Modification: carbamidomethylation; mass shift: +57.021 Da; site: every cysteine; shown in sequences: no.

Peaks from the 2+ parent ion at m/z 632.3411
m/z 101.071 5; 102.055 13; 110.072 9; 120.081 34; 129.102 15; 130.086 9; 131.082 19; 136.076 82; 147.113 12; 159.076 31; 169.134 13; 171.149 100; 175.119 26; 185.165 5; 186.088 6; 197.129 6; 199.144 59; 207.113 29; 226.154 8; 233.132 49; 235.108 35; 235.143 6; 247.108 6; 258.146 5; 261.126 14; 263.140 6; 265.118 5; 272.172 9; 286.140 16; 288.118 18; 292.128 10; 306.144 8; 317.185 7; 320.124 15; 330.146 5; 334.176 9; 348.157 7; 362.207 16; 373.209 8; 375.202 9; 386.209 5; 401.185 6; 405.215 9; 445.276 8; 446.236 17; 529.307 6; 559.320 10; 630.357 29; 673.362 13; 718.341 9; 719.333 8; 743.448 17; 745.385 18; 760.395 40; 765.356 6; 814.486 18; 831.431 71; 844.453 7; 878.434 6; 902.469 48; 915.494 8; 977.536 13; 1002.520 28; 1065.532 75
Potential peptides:
1. VVYAASNLAAER (confidence 99%)
Calculated monoisotopic mass: 1262.6619 Da
Bond coverage: 9 of 11
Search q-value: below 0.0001
Protein match: Response regulator (MXAN_4438, Q1D414)
Organism: Myxococcus xanthus
Neutral mass: 1262.668 Da
Stretches of unproven order: A10-E11
Explained peaks:
175.119  y_1
375.202  y_3
446.236  y_4
559.320  y_5
673.362  y_6
760.395  y_7
831.431  y_8
902.469  y_9
1065.532  y_10
199.144  b_2
362.207  b_3
171.149  a_2
131.082  int(AS-CO)
159.076  int(AS)
207.113  int(YA-CO)
235.108  int(YA)
235.143  int(VY-CO)
263.140  int(VY)
306.144  int(YAA)
334.176  int(VYA)
405.215  int(VYAA)
102.055  imm E
136.076  imm Y

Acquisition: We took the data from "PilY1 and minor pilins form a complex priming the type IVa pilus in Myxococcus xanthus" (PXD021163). The sample was prepared from Myxococcus xanthus DK 1622. The protein sample was treated with trypsin for digestion. The peptides were measured on Q Exactive.